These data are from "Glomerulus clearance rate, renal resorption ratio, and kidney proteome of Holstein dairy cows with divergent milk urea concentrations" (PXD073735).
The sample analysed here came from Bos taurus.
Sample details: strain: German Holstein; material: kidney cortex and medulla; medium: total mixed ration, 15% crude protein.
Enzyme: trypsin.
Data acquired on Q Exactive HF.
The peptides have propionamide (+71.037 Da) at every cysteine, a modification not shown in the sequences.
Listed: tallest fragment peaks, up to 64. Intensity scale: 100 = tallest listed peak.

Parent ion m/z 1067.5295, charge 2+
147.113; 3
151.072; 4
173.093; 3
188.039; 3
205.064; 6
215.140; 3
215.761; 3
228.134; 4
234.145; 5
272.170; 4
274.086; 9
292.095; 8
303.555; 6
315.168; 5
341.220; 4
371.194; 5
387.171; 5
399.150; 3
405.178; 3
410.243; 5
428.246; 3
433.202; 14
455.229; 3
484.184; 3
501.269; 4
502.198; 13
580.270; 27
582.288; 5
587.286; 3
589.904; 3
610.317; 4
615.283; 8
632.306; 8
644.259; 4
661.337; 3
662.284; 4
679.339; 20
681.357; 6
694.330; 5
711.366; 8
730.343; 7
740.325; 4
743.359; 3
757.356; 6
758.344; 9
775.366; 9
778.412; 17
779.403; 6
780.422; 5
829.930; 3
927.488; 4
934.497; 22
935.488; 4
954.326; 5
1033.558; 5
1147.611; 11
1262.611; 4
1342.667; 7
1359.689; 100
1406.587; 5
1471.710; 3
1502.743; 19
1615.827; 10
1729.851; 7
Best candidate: GM[Oxidation]SLNLE[Methyl]PDNVGVVVFGNDK
How sure: very likely
Calculated mass: 2133.0412 Da
Mass error: +1.5 ppm
Share of listed intensity explained: 73%
Source protein: ATP synthase F(1) complex subunit alpha, mitochondrial (ATP5F1A, P19483)
Location: 104-123
Protein's organism: Bos taurus
Order taken from the database: G1-M2, P8-D9, G12-V13, G17-D19
Fragment matches:
147.113; 3 (y1)
151.072; 4 (n/a)
173.093; 3 (n/a)
188.039; 3 (n/a)
205.064; 6 (b2)
215.140; 3 (n/a)
215.761; 3 (n/a)
228.134; 4 (internal-LN)
234.145; 5 (n/a)
272.170; 4 (n/a)
274.086; 9 (b3-H2O)
292.095; 8 (b3)
303.555; 6 (n/a)
315.168; 5 (internal-SLN)
341.220; 4 (internal-LNL)
371.194; 5 (internal-NLE[Methyl])
387.171; 5 (b4-H2O)
399.150; 3 (n/a)
405.178; 3 (b4)
410.243; 5 (n/a)
428.246; 3 (internal-SLNL)
433.202; 14 (y4)
455.229; 3 (n/a)
484.184; 3 (n/a)
501.269; 4 (n/a)
502.198; 13 (b5-NH3)
580.270; 27 (y5)
582.288; 5 (internal-PDNVGV)
587.286; 3 (n/a)
589.904; 3 (n/a)
610.317; 4 (n/a)
615.283; 8 (b6-NH3)
632.306; 8 (b6)
644.259; 4 (n/a)
661.337; 3 (n/a)
662.284; 4 (n/a)
679.339; 20 (y6)
681.357; 6 (n/a)
694.330; 5 (n/a)
711.366; 8 (b7-CH4SO)
730.343; 7 (n/a)
740.325; 4 (n/a)
743.359; 3 (y14-NH3++)
757.356; 6 (b7-H2O)
758.344; 9 (b7-NH3)
775.366; 9 (b7)
778.412; 17 (y7)
779.403; 6 (n/a)
780.422; 5 (n/a)
829.930; 3 (n/a)
927.488; 4 (n/a)
934.497; 22 (y9)
935.488; 4 (n/a)
954.326; 5 (n/a)
1033.558; 5 (y10)
1147.611; 11 (y11)
1262.611; 4 (n/a)
1342.667; 7 (y13-NH3)
1359.689; 100 (y13)
1406.587; 5 (n/a)
1471.710; 3 (n/a)
1502.743; 19 (y14)
1615.827; 10 (y15)
1729.851; 7 (n/a)